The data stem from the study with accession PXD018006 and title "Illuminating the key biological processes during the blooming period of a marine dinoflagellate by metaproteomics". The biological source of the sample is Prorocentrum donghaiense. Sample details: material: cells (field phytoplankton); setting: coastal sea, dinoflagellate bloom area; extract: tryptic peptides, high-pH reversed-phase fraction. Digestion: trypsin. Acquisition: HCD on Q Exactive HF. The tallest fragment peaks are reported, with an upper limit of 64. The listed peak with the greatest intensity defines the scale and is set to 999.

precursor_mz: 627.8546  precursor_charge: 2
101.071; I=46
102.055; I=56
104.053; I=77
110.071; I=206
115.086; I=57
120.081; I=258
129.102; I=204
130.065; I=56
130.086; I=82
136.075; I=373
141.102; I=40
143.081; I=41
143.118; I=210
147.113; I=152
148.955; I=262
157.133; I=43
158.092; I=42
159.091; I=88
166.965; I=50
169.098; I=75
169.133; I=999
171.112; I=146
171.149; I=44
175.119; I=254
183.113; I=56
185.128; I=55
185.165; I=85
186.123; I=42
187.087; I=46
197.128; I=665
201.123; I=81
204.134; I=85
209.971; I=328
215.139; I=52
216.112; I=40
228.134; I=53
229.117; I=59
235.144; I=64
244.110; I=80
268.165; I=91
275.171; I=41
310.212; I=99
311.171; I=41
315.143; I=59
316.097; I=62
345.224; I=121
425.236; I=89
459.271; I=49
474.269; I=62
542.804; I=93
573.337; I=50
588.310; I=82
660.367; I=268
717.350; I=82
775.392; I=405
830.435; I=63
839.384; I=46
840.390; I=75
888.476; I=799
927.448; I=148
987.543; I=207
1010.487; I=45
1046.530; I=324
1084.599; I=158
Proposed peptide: VAPVLDSVEGLR, probability 0.99
Molecular formula: C55H95N15O18 | Calculated mass: 1253.6980 Da | Error: -2.6 ppm | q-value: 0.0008 | Protein match: D-isomer specific 2-hydroxyacid dehydrogenase NAD-binding domain-containing protein (PCOR1329_LOCUS49958, A0ABN9UMR1) | Precursor neutral mass: 1253.695 Da | Stretches of unproven order: V1-A2, G10-L11
What each peak is: 102.055: E immonium, 143.118: a2, 158.092: y1-NH3, 171.112: b2, 175.119: y1, 268.165: b3, 310.212: internal PVL, 345.224: y3, 425.236: internal PVLD, 474.269: y4, 542.804: y10(2+), 573.337: y5, 660.367: y6, 775.392: y7, 888.476: y8, 987.543: y9, 1084.599: y10